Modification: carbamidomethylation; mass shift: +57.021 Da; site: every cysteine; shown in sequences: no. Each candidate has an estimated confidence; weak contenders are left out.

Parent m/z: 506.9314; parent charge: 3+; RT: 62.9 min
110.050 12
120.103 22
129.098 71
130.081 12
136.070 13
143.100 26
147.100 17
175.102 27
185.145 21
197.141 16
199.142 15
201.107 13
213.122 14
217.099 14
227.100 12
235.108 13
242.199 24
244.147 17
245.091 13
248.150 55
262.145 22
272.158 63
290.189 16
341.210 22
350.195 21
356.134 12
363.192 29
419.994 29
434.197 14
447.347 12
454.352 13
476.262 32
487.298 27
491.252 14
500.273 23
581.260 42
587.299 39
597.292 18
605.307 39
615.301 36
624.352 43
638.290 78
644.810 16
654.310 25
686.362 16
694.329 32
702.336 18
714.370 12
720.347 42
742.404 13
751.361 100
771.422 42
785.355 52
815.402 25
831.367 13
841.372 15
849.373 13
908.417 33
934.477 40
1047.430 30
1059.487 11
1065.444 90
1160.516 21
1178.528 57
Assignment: VLKISEEDELDTK
Confidence: confident, 99%
Modified residues: none; Elemental formula: C65H111N15O26; Share of listed intensity explained: 22%; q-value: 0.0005; Measured neutral mass: 1517.772 Da; Order not shown by the fragments: V1-K3, S5-E6, E7-D8, L10-K13
Explained peaks: 476.262 y4, 581.260 y10-NH3 2+, 587.299 y5-H2O, 605.307 y5, 644.810 y11-H2O 2+, 831.367 y7-H2O, 849.373 y7, 1047.430 y9-H2O, 1065.444 y9, 1160.516 y10-H2O, 1178.528 y10

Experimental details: The sample was sourced from Homo sapiens. Sample details: material: skin tissue, formalin-fixed paraffin-embedded, laser-capture microdissected; clinical group: cutaneous squamous cell carcinoma tumor. Proteolytic enzyme: trypsin. Which instrument? LTQ Orbitrap.